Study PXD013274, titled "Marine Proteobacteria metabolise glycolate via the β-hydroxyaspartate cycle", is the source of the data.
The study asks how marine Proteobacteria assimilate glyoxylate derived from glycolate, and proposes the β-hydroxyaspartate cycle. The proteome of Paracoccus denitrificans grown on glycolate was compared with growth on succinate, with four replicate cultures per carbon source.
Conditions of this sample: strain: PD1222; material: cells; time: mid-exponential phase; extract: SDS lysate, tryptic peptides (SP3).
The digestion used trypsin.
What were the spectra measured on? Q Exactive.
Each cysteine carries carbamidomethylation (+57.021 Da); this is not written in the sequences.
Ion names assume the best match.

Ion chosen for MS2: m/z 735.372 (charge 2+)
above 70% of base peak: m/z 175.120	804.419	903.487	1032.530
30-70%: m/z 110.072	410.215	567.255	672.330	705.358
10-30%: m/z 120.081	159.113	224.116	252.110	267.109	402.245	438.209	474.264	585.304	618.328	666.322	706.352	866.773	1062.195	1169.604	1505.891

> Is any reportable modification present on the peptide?
Negative.

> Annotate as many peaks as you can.
- 175.120: y1+
- 402.245: y4+
- 618.328: y6+
- 705.358: y7+
- 804.419: y8+
- 903.487: y9+
- 1032.530: y10+
- 1169.604: y11+
- 585.304: y11++
- 438.209: b4+
- 567.255: b5+
- 666.322: b6+
- 159.113: a2+
- 410.215: a4+
- 224.116: internal NH-CO
- 252.110: internal NH
- 267.109: internal HE
- 110.072: imm(H)

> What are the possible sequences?
SVNHEVVSSEGVAR, very strong, 99%

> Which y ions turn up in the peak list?
y1, y4, y6, y7, y8, y9, y10 and y11.